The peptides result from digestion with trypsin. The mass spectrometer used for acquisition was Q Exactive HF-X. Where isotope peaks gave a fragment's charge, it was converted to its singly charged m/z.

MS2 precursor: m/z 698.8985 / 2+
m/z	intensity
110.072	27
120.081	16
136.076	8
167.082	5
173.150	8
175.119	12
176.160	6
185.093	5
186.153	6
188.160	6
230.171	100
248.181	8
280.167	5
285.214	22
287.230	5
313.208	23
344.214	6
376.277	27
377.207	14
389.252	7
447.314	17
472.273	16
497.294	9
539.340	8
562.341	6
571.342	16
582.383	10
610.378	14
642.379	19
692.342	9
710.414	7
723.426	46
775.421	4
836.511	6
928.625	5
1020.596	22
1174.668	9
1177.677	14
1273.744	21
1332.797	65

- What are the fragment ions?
  376.277,y1
539.340,y2
723.426,y4
836.511,y5
1020.596,y7
377.207,b1
497.294,b3-CH4SO
610.378,b4-CH4SO
136.076,Imm-Y
230.171,whole tag

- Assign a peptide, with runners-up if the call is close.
  [+229.1629]-M[+15.9949]PSLPSYK[+229.1629] (99%)

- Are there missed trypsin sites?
  No.

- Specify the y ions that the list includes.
  y1, y2, y4, y5 and y7.

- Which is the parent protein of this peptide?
  Transketolase (TKT, P29401), residues 303 to 310.